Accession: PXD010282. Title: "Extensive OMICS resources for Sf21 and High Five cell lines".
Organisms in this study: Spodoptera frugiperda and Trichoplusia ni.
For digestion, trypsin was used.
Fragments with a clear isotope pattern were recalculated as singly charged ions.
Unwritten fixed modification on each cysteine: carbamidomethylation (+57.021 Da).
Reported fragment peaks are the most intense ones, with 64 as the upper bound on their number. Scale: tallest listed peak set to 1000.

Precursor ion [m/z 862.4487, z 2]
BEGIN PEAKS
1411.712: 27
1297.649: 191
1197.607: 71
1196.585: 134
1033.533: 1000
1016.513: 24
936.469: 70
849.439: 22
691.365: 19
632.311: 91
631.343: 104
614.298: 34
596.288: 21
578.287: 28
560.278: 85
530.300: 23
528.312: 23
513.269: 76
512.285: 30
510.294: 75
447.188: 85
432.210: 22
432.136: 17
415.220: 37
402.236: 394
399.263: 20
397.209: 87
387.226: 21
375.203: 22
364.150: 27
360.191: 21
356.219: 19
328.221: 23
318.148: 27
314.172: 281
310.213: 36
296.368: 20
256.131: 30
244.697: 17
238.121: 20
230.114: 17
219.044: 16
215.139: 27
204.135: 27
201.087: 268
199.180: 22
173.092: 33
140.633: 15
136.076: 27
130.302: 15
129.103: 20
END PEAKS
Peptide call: AEILTYPSAFTQPTGK
Estimated probability: 99%
Elemental formula: C79H122N18O25
Precursor mass error: -0.0 ppm
Matched intensity: 78%
Backbone bonds with an ion: 11 of 15
From protein: Nitrilase and fragile histidine triad fusion protein NitFhit (LOC113502432, A0A7E5WHF4)
Location: 203-218
Measured neutral mass: 1722.883 Da
Order taken from the database: A1-E2, A9-F10, P13-T14, G15-K16
Matched peaks:
- 1033.533: y(10)
- 402.236: y(4)
- 314.172: b(3)
- 201.087: b(2)
- 1297.649: y(12)
- 1196.585: y(11)
- 631.343: y(6)
- 513.269: y(5)-NH3
- 510.294: b(5)-H2O
- 936.469: y(9)
- 310.213: internal ILT-H2O
- 173.092: a(2)
- 512.285: y(5)-H2O
- 256.131: internal PSA
- 136.076: Y immonium
- 204.135: y(2)
- 215.139: internal LT
- 1016.513: y(10)-NH3
- 530.300: y(5)
- 528.312: b(5)
- 328.221: internal ILT
- 849.439: y(8)
- 129.103: y(1)-H2O
- 238.121: internal PSA-H2O
- 691.365: b(6)
- 356.219: internal EIL
- 230.114: internal TQ